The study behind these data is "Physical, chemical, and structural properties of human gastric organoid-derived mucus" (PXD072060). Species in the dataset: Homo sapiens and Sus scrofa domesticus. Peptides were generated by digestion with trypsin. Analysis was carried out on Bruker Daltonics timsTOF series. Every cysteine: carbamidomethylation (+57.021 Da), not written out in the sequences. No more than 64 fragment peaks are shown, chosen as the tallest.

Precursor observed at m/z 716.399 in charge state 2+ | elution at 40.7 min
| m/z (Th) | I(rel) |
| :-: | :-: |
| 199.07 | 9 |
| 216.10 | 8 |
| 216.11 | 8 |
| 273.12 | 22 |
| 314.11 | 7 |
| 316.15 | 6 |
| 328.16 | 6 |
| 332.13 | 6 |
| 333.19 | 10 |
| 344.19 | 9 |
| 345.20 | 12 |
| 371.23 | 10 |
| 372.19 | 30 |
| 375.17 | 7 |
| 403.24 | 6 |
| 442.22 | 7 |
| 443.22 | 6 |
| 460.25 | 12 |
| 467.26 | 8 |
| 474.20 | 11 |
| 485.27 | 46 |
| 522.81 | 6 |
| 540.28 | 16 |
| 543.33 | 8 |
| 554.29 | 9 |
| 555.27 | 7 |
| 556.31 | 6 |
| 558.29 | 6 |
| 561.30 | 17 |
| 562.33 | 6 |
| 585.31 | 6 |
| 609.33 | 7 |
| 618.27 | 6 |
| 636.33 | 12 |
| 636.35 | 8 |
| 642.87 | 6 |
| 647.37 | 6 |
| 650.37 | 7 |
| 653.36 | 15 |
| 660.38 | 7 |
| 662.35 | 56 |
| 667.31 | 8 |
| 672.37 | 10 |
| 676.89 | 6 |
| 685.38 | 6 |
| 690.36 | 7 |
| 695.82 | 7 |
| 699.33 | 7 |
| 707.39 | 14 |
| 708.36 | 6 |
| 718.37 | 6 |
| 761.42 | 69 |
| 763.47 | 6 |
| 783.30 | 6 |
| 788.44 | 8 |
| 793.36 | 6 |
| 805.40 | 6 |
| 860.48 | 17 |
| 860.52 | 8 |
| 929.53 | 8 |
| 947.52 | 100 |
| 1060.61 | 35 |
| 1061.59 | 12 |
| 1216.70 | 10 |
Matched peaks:
460.25 → y4
561.30 → y5
662.35 → y6
761.42 → y7
860.48 → y8
947.52 → y9
1060.61 → y10
1216.70 → y12
216.10 → b2
273.12 → b3
372.19 → b4
485.27 → b5
443.22 → y4-17
650.37 → y13-18^2+
467.26 → b5-18
554.29 → b6-18
555.27 → b6-17
653.36 → b7-18
707.39 → parent-18^2+
Candidate sequences:
- NTGVISVVTTGLDR - 99%
Modified residues: none; Theoretical neutral mass: 1430.7729 Da; Matched intensity: 59%; Cleavages seen: 9 of 13; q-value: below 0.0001; From protein: Cadherin-1 (CDH1, P12830); Protein positions: 322-335; Organism: Homo sapiens; Stretches of unproven order: N1-T2, G11-R14